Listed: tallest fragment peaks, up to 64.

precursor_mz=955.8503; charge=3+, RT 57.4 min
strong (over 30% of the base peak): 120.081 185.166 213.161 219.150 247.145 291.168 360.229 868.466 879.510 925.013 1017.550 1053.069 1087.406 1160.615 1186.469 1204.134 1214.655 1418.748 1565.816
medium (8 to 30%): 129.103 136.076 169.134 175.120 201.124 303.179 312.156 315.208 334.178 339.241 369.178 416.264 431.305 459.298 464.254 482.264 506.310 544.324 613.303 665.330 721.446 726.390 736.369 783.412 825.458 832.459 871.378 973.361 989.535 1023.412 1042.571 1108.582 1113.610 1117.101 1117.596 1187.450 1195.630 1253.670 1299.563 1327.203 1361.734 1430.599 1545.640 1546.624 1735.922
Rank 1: IVFVSSQAGQLGLFGFTAYSASKFAIR, 0.99
Modified residues: none | Calculated monoisotopic mass: 2864.5225 Da | Error: +2.3 ppm | Explained intensity: 69% | From protein: 3-ketodihydrosphingosine reductase (KDSR, Q06136) | Residues: 168-194 | Residues whose order the peaks leave open: I1-V2, G9-Q10, G12-L13, S20-K23, F24-I26
Assignments:
b3: 360.229
b2: 213.161
y23++: 1204.134
b10: 1017.550
a2: 185.166
y20++: 1053.069
Imm-F: 120.081
y13: 1418.748
internal VF-CO: 219.150
y16++: 868.466
y22++: 1160.615
y11: 1214.655
y14: 1565.816
y8: 879.510
internal VF: 247.145
y17++: 925.013
y24++: 1253.670
y25++: 1327.203
y9: 1042.571
y21++ M+1: 1117.596
y16: 1735.922
y10: 1113.610
Imm-Y: 136.076
b4: 459.298
y14++: 783.412
y1: 175.120
y21++: 1117.101
y21-NH3++: 1108.582
internal FVS: 334.178
a4: 431.305
y4: 506.310
y12: 1361.734
b8: 832.459

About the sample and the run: Sample origin: Homo sapiens. The protein sample was treated with trypsin for digestion. The spectra were recorded with HCD fragmentation.